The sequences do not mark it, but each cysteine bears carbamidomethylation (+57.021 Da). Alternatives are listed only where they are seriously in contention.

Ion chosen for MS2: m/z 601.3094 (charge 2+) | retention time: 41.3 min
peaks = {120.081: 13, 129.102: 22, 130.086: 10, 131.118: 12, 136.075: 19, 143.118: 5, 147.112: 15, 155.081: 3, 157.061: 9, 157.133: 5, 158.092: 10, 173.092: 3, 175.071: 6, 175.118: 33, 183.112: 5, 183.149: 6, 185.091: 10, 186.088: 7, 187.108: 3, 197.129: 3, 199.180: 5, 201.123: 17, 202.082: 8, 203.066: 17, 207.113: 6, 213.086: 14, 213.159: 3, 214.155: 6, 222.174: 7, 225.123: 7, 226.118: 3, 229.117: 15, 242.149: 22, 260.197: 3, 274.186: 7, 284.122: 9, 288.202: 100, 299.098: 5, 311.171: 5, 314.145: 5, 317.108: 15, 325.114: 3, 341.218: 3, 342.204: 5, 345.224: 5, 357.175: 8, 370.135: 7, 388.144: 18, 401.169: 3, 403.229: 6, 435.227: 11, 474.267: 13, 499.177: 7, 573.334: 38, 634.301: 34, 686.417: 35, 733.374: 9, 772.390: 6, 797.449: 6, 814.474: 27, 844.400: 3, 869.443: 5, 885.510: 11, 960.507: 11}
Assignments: 175.12 [y1 +R]; 288.20 [y2 +I]; 403.23 [y3 +D]; 474.27 [y4 +A]; 573.33 [y5 +V]; 686.42 [y6 +I]; 814.47 [y7 +Q]; 885.51 [y8 +A]; 203.07 [b2 +SD]; 317.11 [b3 +N]; 388.14 [b4 +A]; 158.09 [y1-NH3]; 797.45 [y7-NH3]; 299.10 [b3-H2O]; 370.14 [b4-H2O]; 499.18 [b5-NH3]; 175.07 [a2]; 186.09 [NA internal]; 201.12 [DI-CO internal]; 213.16 [IV internal]; 214.16 [QI-CO internal]; 229.12 [DI internal]; 242.15 [QI internal]; 314.15 [NAQ internal]; 341.22 [QIV internal]
Best candidate: SDNAQIVADIR
Probability: 0.99
Mods: none; Formula: C49H84N16O19; Calculated mass: 1200.6099 Da; Precursor error: -4.7 ppm; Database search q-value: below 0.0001; From protein: DNA-binding protein SMUBP-2 (Ighmbp2, P40694); Protein positions: 286-296; Stretches of unproven order: S1-D2

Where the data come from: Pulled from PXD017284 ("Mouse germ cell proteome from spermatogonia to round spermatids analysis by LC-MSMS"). The sample derives from Mus musculus. For digestion, trypsin was used. The measurements used Q Exactive HF as the mass spectrometer and HCD for fragmentation.